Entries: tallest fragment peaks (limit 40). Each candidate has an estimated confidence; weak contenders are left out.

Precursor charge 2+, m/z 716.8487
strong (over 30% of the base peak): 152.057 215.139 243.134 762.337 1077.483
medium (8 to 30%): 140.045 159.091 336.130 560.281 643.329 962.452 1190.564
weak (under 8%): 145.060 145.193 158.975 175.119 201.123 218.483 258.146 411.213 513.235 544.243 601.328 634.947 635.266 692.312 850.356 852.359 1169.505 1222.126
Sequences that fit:
  LEIDSLNEENTR: highly likely
PTMs: none | Molecular formula: C58H97N17O25 | Theoretical neutral mass: 1431.6842 Da | Precursor error: -0.9 ppm | Explained intensity: 50% | Bonds covered: 5 of 11 | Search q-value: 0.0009 | Organism: Caenorhabditis elegans | Neutral mass: 1431.683 Da | Residues whose order the peaks leave open: L1-E2, S5-L6, N7-T11
What each peak is: 175.119 y1; 201.123 int(SL); 215.139 a2; 243.134 b2; 762.337 y6; 962.452 y8; 1077.483 y9; 1190.564 y10

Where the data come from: In terms of species, the sample is from Caenorhabditis elegans. Sample conditions: material: whole worm lysate, RNA bait pulldown; time: gravid adult; medium: NGM plates with E. coli HB101. Protease used: trypsin. The data come from Q Exactive. Peaks come from MaxQuant's processed lists, in which most multiply charged fragments are given as 1+.